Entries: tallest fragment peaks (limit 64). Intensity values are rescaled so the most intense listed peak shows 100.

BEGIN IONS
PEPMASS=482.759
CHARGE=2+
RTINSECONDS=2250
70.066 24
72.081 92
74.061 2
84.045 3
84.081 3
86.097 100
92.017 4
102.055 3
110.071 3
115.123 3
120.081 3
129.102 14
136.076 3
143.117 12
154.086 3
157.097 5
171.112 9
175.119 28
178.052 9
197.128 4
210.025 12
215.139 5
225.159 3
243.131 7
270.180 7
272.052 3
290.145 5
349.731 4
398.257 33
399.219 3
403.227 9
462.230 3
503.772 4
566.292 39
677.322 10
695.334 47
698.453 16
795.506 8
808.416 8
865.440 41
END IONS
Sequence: VGIEYLDR
Probability correct: 99%
Modifications: none; Molecular formula: C43H69N11O14; Theoretical neutral mass: 963.5025 Da; From protein: DUF885 domain-containing protein (RAM_15115, A0A9R0NVR3); Species: Amycolatopsis mediterranei; Measured neutral mass: 963.503 Da
Fragment annotation: 175.12 [y(1)], 290.15 [y(2)], 403.23 [y(3)], 566.29 [y(4)], 695.33 [y(5)], 808.42 [y(6)], 865.44 [y(7)], 157.10 [b(2)], 270.18 [b(3)], 399.22 [b(4)], 677.32 [y(5)-H2O], 129.10 [a(2)], 143.12 [int(GI-CO)], 171.11 [int(GI)], 215.14 [int(IE-CO)], 243.13 [int(IE)], 72.08 [immonium V], 84.05 [immonium E-H2O], 86.10 [immonium L/I], 102.06 [immonium E], 136.08 [immonium Y]

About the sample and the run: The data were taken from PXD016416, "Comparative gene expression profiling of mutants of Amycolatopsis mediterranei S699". The material is from Amycolatopsis mediterranei S699. Sample conditions: material: cells. The enzyme used for digestion was trypsin. Acquisition instrument: Q Exactive.